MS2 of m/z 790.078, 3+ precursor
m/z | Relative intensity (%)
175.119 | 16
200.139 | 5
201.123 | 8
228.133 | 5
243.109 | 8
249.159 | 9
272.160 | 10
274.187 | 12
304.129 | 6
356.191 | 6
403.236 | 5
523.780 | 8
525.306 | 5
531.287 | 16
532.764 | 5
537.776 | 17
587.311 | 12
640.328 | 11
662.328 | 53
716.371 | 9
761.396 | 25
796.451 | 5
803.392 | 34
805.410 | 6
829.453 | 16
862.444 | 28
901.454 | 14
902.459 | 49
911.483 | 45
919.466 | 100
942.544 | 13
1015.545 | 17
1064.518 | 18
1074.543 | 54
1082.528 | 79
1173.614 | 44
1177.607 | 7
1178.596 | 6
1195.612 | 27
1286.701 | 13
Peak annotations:
175.119	y1
201.123	internal TV
249.159	b5^2+
272.160	b3
274.187	y2
525.306	internal PKDAI
531.287	y4
532.764	y9-H2O^2+
537.776	b10^2+
587.311	b11^2+
640.328	internal PKDAID
662.328	y5
761.396	y6
796.451	b8
862.444	y7
901.454	y8-H2O
911.483	b9
919.466	y8
1064.518	y9-H2O
1074.543	b10
1082.528	y9
1173.614	b11
1177.607	y10-H2O
1178.596	y10-NH3
1195.612	y10
1286.701	b12
Leading candidate: TGIPKDAIDYVIYGTVMQEVR 0.99
Mods: none | Explained intensity: 77% | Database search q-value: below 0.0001 | Protein: acetyl-CoA C-acyltransferase (100115579, A0A7M7GBC1) | Position in protein: 84-104 | Order not fixed by the main ion series: T1-I3, P4-K5, D6-I8, Q18-E19

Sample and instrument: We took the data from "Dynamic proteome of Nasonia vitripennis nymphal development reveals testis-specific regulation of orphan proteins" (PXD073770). The sample originates from Nasonia vitripennis. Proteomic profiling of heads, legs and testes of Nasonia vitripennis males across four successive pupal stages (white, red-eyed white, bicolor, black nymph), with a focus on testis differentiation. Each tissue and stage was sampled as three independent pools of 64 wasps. Protein cleavage by trypsin. Acquisition instrument: Q Exactive HF.